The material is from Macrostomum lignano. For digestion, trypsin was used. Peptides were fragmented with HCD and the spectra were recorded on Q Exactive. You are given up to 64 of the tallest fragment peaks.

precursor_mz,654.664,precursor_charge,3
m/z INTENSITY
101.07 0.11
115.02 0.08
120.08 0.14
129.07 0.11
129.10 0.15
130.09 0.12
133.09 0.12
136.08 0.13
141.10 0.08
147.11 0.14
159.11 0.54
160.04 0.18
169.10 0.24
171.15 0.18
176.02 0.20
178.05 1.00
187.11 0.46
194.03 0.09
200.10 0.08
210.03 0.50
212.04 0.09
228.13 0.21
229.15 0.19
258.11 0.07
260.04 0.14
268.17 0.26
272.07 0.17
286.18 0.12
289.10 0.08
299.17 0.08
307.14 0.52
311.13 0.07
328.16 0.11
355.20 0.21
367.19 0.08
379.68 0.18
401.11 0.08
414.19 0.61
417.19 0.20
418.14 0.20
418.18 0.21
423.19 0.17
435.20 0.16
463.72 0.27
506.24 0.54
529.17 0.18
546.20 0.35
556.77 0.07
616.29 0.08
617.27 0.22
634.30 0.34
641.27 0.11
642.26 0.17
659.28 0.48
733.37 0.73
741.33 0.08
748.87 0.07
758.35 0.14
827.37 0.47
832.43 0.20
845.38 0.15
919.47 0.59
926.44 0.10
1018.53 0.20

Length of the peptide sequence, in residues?
17 residues.

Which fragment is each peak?
a1 101.07, y1-18 129.10, y1-17 130.09, y1 147.11, internal-VS-28 159.11, internal-VS-18 169.10, internal-VS 187.11, internal-QA 200.10, internal-VQ 228.13, internal-EQ 258.11, internal-VSV-18 268.17, b2-17 272.07, internal-VSV 286.18, b2 289.10, internal-VQA 299.17, y2 307.14, internal-QAQ 328.16, y6^2+ 367.19, b3-17 401.11, y3-18 417.19, y3-17 418.18, y3 435.20, y4 506.24, b4-17 529.17, b4 546.20, y5-17 617.27, y5 634.30, b5-18 641.27, b5-17 642.26, b5 659.28, y6 733.37, b6-17 741.33, b6 758.35, b7-18 827.37, y7 832.43, b7 845.38, y8 919.47, b8-18 926.44, y9 1018.53

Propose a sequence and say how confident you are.
  QC[Carbamidomethyl]EQIVSVVSVVQAQC[Carbamidomethyl]K (prob. 99%)